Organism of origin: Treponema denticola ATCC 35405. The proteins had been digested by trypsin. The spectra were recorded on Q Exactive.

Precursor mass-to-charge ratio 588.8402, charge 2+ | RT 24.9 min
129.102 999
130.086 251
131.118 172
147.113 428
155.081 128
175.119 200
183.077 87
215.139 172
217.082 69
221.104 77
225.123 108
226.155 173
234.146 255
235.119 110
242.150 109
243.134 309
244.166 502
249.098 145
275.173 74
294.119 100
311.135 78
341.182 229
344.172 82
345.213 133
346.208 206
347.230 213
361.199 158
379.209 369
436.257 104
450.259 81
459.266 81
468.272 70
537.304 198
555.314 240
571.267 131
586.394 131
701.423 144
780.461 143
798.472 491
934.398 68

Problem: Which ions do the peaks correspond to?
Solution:
147.113  y1+ +K
244.166  y2+ +P
345.213  y3+ +T
586.394  y5+ +KL
701.423  y6+ +D
798.472  y7+ +P
468.272  y8++ +H
242.150  b2+ +IQ
379.209  b3+ +H
129.102  y1-H2O+
130.086  y1-NH3+
226.155  y2-H2O+
780.461  y7-H2O+
459.266  y8-H2O++
225.123  b2-NH3+
361.199  b3-H2O+
341.182  internal PDK
555.314  internal PDKLT

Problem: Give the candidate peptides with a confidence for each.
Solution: IQHPDKLTPK (0.99)